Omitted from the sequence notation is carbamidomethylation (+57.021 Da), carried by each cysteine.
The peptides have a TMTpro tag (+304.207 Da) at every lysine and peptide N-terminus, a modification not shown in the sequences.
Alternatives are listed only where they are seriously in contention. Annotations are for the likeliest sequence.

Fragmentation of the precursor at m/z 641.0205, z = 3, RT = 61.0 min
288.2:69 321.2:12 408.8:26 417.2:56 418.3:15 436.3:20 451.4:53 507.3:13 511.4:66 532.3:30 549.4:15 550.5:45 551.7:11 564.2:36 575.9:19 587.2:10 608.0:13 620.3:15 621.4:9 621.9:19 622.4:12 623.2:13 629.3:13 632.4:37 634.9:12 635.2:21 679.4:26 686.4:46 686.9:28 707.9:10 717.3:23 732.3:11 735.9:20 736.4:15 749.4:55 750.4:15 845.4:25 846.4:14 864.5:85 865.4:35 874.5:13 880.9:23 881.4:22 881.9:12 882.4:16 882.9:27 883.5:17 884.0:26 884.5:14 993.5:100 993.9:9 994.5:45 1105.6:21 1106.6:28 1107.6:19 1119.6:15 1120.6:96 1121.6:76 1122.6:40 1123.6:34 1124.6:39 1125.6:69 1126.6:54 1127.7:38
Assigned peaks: 451.4 [y1], 550.5 [y2], 679.4 [y3], 408.8 [y4²⁺], 587.2 [y7²⁺], 707.9 [y9²⁺], 507.3 [b2], 620.3 [b3], 749.4 [b4], 1105.6 [b7], 621.9 [b8²⁺], 686.4 [b9²⁺], 735.9 [b10²⁺], 532.3 [y2-H2O], 635.2 [precursor-H2O³⁺], 551.7 [y2+i], 750.4 [b4+i]
Assignment: SDLEQLDHEVK
Probability correct: 99%
Formula: C71[13C]14H139N17[15N]4O28 | Monoisotopic mass: 1920.0450 Da | Error: -2.7 ppm | Backbone bonds with an ion: 7 of 10 | Protein match: Microtubule-actin cross-linking factor 1, isoforms 1/2/3/4/5 (MACF1, Q9UPN3) | Location: 4736-4746 | Neutral mass: 1920.040 Da

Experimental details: Sample from Homo sapiens. Conditions of this sample: material: cultured cells; mixed conditions: mesothelioma patient-derived cell lines 7T, 8T, 13T and healthy primary control cells. Enzyme: trypsin. Fragmentation by CID; spectra measured on Orbitrap Fusion Lumos. Expect fragment mass errors of up to 0.5 m/z.